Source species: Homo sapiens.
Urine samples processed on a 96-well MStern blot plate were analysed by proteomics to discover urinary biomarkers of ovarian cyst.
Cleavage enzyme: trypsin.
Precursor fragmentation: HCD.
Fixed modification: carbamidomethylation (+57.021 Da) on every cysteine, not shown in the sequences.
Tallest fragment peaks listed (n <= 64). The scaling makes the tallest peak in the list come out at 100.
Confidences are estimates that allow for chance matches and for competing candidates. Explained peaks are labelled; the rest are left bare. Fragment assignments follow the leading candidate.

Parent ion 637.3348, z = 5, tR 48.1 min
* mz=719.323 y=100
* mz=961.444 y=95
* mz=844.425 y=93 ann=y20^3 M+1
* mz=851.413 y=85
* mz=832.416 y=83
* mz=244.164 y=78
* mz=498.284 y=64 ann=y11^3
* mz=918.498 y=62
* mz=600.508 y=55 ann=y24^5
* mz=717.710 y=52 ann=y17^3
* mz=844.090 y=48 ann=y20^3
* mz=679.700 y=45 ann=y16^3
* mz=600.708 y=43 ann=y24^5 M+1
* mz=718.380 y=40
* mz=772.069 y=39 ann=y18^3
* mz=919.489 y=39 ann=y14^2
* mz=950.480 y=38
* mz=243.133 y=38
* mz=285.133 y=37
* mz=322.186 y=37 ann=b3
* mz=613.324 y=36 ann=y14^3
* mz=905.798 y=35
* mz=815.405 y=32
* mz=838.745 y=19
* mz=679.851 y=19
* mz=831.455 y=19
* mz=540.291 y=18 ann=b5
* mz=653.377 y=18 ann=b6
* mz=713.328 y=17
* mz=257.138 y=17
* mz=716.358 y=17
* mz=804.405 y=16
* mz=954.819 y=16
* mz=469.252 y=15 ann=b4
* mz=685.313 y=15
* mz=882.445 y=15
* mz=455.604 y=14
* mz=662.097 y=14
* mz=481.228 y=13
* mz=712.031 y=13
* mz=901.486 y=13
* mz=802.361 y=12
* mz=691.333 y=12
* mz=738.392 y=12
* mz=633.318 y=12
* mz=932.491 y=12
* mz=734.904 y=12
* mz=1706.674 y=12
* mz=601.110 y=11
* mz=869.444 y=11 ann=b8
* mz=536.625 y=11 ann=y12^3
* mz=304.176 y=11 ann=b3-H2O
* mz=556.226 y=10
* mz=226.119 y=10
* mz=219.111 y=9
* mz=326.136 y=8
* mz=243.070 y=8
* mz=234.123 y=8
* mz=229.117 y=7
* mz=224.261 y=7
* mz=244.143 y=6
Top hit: ALHFAISEYNKATEDEYYRRPLQVLR
Confidence: high
Competing matches: none close
Mods: none
Error: +2.1 ppm